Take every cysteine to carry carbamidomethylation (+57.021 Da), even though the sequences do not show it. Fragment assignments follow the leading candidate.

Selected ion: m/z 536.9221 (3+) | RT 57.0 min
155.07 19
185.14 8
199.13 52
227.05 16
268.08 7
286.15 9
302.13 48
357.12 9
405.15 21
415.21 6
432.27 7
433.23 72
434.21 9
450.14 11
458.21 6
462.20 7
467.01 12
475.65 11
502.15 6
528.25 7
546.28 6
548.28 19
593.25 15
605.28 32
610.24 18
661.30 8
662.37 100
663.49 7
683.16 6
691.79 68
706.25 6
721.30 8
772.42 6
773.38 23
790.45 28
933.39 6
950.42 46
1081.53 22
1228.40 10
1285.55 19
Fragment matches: 185.14 -> y1; 199.13 -> a2; 227.05 -> b2; 268.08 -> y2-H2O; 286.15 -> y2; 415.21 -> y3-H2O; 433.23 -> y3; 434.21 -> y3 iso1; 475.65 -> y8^2+; 528.25 -> b5; 548.28 -> y4; 605.28 -> y5; 662.37 -> y6; 663.49 -> y6 iso1; 691.79 -> y12^2+; 772.42 -> y7-H2O; 773.38 -> y7-NH3; 790.45 -> y7; 933.39 -> y8-NH3; 950.42 -> y8; 1081.53 -> y9; 1228.40 -> y10; 1285.55 -> y11
Likeliest peptide: IIPGFMCQGGDFTR(+10)
ID confidence: confident
Other candidates: none
Modifications: a heavy SILAC label on R14
Elemental formula: C64[13C]6H107N15[15N]4O20S2
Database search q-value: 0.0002
Residues whose order the peaks leave open: none

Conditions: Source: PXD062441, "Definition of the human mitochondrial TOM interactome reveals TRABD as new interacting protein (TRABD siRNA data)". Species sampled: Homo sapiens. Protease: trypsin. MS instrument: Orbitrap Ascend | fragmentation: HCD. Low-resolution MS/MS; allow 0.5 m/z on fragment masses.